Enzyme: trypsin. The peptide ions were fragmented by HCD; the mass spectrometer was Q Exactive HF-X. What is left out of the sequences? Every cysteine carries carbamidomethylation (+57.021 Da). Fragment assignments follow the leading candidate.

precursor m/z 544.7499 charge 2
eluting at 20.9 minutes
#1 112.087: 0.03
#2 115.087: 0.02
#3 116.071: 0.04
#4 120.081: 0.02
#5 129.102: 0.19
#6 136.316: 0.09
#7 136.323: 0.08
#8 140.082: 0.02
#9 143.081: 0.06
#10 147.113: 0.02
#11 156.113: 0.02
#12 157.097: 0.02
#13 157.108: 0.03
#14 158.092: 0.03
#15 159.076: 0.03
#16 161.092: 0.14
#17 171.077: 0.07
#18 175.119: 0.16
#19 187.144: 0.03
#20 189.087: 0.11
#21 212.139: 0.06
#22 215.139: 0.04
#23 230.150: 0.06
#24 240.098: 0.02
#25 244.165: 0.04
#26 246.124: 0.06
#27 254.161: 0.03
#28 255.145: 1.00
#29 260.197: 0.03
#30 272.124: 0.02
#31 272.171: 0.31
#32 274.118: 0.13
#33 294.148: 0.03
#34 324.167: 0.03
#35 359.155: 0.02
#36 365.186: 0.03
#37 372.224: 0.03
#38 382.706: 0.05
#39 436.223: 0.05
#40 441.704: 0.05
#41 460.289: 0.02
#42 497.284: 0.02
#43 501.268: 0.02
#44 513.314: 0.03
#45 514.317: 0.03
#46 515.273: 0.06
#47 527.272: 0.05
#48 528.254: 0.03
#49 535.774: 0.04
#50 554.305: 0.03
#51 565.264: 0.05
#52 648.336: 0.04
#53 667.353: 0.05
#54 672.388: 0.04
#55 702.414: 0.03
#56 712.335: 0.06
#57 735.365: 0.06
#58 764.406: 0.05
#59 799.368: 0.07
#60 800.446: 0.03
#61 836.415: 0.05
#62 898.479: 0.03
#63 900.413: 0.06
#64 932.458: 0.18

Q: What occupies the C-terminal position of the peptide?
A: Lysine (K)

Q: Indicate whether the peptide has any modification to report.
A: Yes, it has oxidation on M9.

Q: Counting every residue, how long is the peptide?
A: It contains 10 residues.

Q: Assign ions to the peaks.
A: 147.113 -> y1, 294.148 -> y2, 365.186 -> y3, 436.223 -> y4, 565.264 -> y5, 712.335 -> y6, 799.368 -> y7, 900.413 -> y8, 189.087 -> b2, 129.102 -> y1-H2O, 230.150 -> y2-CH4SO, 372.224 -> y4-CH4SO, 501.268 -> y5-CH4SO, 648.336 -> y6-CH4SO, 735.365 -> y7-CH4SO, 836.415 -> y8-CH4SO, 441.704 -> y8-H2O^2, 171.077 -> b2-H2O, 272.124 -> b3-H2O, 359.155 -> b4-H2O, 161.092 -> a2, 120.081 -> Imm-F

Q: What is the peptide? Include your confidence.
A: TSTSFEAAM[+15.9949]K, probability 99%

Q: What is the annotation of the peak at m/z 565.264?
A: m/z 565.264 corresponds to y5, i.e. the last 5 residues (EAAMK), charge 1+.